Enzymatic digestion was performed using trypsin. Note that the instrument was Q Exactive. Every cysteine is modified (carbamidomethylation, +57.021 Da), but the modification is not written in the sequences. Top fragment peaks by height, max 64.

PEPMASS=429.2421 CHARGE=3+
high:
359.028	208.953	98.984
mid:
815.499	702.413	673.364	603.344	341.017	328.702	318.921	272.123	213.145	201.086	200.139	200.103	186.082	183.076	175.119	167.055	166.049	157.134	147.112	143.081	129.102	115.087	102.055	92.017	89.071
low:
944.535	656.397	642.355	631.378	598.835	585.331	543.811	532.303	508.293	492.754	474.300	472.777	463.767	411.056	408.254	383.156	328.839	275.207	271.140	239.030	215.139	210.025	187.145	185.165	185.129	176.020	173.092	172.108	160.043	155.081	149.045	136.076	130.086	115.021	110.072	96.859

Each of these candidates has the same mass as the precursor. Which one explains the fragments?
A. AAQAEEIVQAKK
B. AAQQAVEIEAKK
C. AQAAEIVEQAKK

AQAAEIVEQAKK, option C. Looking at matched b and y ions, we get 10 for A, 5 for B and 13 for C.

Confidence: firm, 99%
Assignments:
immonium E: 102.055
y1-18: 129.102
y1-17: 130.086
y1: 147.112
a2: 172.108
b2-17: 183.076
b2: 200.103
b3: 271.140
int. AAE: 272.123
y2: 275.207
y7^2: 408.254
y8-18^2: 463.767
y8^2: 472.777
y4: 474.300
y9^2: 508.293
y10^2: 543.811
y5-18: 585.331
y11-18^2: 598.835
y5: 603.344
y6: 702.413
y7: 815.499
y8: 944.535